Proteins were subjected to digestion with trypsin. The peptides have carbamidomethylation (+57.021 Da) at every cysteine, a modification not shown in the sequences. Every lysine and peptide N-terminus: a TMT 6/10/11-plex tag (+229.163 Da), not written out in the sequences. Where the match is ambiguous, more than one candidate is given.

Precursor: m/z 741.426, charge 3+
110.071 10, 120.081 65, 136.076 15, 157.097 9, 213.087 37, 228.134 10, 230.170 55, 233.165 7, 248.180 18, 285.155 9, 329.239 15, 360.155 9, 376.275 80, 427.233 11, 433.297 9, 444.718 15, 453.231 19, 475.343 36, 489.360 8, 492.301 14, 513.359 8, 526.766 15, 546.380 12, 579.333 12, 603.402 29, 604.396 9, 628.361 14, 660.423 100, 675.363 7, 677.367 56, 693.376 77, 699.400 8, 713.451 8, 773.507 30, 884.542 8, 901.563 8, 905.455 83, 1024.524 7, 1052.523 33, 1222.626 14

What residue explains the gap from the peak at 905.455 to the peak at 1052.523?
A difference of 147.068 is observed; it matches phenylalanine (F), residue mass 147.068.

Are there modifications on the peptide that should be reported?
No, there is none to report.

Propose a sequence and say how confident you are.
VYSNPDFIGVQLGGAVK, confident, 99%

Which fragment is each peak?
120.081 → imm F
136.076 → imm Y
157.097 → internal-GV
213.087 → internal-PD
228.134 → internal-VQ
230.170 → tag ion
285.155 → internal-GVQ
329.239 → b1
360.155 → internal-PDF
376.275 → y1
475.343 → y2
492.301 → b2
546.380 → y3
579.333 → b3
603.402 → y4
660.423 → y5
675.363 → b4-H2O
693.376 → b4
773.507 → y6
884.542 → y7-NH3
901.563 → y7
905.455 → b6
1024.524 → a7
1052.523 → b7
1222.626 → b9

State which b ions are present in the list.
b1, b2, b3, b4, b6, b7 and b9.

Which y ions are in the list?
y1, y2, y3, y4, y5, y6 and y7.